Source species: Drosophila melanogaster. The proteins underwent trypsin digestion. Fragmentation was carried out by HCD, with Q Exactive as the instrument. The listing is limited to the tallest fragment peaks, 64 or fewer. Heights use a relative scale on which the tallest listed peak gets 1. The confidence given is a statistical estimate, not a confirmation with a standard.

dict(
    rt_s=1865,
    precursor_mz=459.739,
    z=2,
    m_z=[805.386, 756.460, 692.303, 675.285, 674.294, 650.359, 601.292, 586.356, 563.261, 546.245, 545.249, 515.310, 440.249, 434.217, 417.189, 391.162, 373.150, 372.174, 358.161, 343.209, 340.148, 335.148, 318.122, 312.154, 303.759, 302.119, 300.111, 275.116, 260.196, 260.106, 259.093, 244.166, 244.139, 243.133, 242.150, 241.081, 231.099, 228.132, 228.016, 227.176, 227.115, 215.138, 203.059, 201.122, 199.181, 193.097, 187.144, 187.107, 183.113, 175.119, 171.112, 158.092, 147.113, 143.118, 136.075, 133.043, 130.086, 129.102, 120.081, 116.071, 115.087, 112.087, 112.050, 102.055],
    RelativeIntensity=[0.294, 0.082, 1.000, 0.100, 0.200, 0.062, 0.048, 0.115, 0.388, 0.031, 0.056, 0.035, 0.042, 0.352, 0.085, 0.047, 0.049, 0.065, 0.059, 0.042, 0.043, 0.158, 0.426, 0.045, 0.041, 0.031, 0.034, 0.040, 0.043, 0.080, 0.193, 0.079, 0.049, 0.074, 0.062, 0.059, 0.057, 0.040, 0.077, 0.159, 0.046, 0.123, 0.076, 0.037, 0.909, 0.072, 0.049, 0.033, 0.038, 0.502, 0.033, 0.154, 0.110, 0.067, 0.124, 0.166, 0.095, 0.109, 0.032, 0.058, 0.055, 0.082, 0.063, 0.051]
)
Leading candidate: LLEEVC[+57.0215]R
Match probability: 0.99
Chemical formula: C38H67N11O13S; Calculated monoisotopic mass: 917.4641 Da; Bond coverage: 6 of 6; Source protein: Acetyl-coenzyme A synthetase (AcCoAS, Q9VP61); Position in protein: 121-127; Measured neutral mass: 917.463 Da
Assigned peaks:
- 175.119: y1
- 335.148: y2
- 434.217: y3
- 563.261: y4
- 692.303: y5
- 805.386: y6
- 227.176: b2
- 158.092: y1-NH3
- 318.122: y2-NH3
- 417.189: y3-NH3
- 545.249: y4-H2O
- 674.294: y5-H2O
- 199.181: a2
- 215.138: internal-LE-CO
- 231.099: internal-EE-CO
- 241.081: internal-EE-H2O
- 243.133: internal-LE
- 259.093: internal-EE
- 260.106: internal-VC[+57.0215]
- 340.148: internal-EEV-H2O
- 358.161: internal-EEV
- 372.174: internal-LEE
- 102.055: Imm-E
- 112.087: Imm-R-NH3
- 133.043: Imm-C(cam)